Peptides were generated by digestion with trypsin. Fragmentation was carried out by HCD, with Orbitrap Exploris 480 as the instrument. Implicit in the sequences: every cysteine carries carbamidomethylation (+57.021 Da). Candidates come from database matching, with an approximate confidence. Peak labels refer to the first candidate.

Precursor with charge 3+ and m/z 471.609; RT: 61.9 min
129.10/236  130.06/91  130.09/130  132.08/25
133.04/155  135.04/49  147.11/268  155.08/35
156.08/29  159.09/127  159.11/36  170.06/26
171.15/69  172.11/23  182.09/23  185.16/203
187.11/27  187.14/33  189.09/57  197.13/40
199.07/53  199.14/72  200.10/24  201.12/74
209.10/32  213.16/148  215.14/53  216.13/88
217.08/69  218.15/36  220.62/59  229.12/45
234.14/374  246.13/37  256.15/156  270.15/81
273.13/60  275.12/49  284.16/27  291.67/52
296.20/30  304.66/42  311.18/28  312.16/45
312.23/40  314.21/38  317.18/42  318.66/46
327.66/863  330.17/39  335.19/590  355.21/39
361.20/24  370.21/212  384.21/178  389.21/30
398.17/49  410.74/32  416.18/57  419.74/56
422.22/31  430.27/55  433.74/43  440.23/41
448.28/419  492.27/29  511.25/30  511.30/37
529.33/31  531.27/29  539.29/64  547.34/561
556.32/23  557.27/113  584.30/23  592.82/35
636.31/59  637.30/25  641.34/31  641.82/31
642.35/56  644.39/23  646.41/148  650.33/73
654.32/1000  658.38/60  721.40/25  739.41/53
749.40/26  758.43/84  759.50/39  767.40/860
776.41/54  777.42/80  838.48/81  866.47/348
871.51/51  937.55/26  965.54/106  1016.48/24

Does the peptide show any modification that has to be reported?
No, none.

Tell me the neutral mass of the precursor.
1411.805 Da = 3 × (m/z − 1.00728).

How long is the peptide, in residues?
A total of 13 residues.

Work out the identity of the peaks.
147.11 -> y(1) +K; 234.14 -> y(2) +S; 335.19 -> y(3) +T; 448.28 -> y(4) +I; 547.34 -> y(5) +V; 646.41 -> y(6) +V; 759.50 -> y(7) +L; 658.38 -> y(12)^2+; 155.08 -> b(2) +PG; 311.18 -> b(3) +R; 440.23 -> b(4) +E; 220.62 -> b(4)^2+; 539.29 -> b(5) +V; 270.15 -> b(5)^2+; 654.32 -> b(6) +D; 327.66 -> b(6)^2+; 767.40 -> b(7) +L; 384.21 -> b(7)^2+; 866.47 -> b(8) +V; 433.74 -> b(8)^2+; 965.54 -> b(9) +V; 129.10 -> y(1)-H2O; 130.09 -> y(1)-NH3; 216.13 -> y(2)-H2O; 317.18 -> y(3)-H2O; 430.27 -> y(4)-H2O; 529.33 -> y(5)-H2O; 422.22 -> b(4)-H2O; 636.31 -> b(6)-H2O; 637.30 -> b(6)-NH3; 318.66 -> b(6)-H2O^2+; 749.40 -> b(7)-H2O; 511.30 -> a(5); 739.41 -> a(7); 838.48 -> a(8); 937.55 -> a(9); 171.15 -> int. VV-CO; 185.16 -> int. LV-CO; 187.14 -> int. IT-CO; 189.09 -> int. TS; 197.13 -> int. IT-H2O; 199.14 -> int. VV; 201.12 -> int. EV-CO; 213.16 -> int. LV; 215.14 -> int. IT; 229.12 -> int. EV; 296.20 -> int. VIT-H2O; 312.23 -> int. LVV; 314.21 -> int. VIT

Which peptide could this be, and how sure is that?
PGREVDLVVITSK (0.99)

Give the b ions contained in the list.
b2, b3, b4, b5, b6, b7, b8 and b9.

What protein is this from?
Protein 4.1 homolog isoform X1 (LOC113494423, A0A7E5VJS5), residues 767 to 779.

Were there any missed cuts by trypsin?
It contains 1, located after R3.

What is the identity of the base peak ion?
The signal at m/z 654.32 is annotated b(6): the first 6 residues (PGREVD), charge 1+.